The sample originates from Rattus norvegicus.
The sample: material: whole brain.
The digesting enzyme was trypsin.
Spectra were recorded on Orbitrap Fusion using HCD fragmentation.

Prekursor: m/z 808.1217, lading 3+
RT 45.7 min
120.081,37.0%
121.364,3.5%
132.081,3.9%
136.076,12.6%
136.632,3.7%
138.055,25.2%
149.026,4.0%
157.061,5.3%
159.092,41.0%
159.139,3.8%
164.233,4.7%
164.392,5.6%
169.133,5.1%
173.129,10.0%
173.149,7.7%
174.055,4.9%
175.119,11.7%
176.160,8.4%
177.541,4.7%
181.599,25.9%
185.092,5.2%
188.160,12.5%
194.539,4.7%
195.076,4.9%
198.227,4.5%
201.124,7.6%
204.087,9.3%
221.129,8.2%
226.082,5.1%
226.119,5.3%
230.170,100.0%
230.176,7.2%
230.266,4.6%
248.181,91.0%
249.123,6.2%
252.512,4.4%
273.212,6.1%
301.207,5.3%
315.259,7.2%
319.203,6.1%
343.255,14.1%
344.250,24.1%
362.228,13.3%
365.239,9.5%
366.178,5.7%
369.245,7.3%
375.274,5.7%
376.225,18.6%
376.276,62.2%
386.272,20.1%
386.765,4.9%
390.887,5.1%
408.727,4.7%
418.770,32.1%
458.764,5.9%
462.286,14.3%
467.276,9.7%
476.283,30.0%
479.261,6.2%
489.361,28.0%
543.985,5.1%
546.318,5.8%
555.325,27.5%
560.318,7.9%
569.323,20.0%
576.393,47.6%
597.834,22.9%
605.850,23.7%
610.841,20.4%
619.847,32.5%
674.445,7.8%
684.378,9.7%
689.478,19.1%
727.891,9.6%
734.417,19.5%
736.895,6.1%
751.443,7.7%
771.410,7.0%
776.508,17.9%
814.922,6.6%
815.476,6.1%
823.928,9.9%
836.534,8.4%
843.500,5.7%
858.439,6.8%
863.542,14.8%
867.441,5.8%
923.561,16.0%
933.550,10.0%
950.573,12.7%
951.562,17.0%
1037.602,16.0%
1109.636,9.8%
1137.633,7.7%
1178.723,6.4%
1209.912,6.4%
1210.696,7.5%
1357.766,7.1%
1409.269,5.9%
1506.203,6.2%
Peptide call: (+229.16)-RPPGNISWTFSSSSLSLK(+229.16), 0.99
PTMs: a TMT 6/10/11-plex tag on the N-terminus and a TMT 6/10/11-plex tag on K18
Species: Rattus norvegicus
Observed mass: 2421.343 Da
Marked peaks: 120.081: F immonium; 159.092: W immonium; 173.129: IS-CO internal; 201.124: IS internal; 221.129: TF-CO internal; 230.170: tag ion; 249.123: TF internal; 319.203: b4++; 366.178: PPGN internal; 376.225: b5++; 376.276: y1; 386.272: b1; 467.276: b7-H2O++; 476.283: b7++; 479.261: PPGNI internal; 489.361: y2; 560.318: b8-H2O++; 569.323: b8++; 576.393: y3; 610.841: b9-H2O++; 619.847: b9++; 684.378: b10-H2O++; 689.478: y4; 727.891: b11-H2O++; 734.417: b5-NH3; 736.895: b11++; 751.443: b5; 771.410: b12-H2O++; 776.508: y5; 814.922: b13-H2O++; 823.928: b13++; 858.439: b14-H2O++; 863.542: y6; 867.441: b14++; 923.561: a7; 933.550: b7-H2O; 950.573: y7; 951.562: b7; 1037.602: y8; 1109.636: a8; 1137.633: b8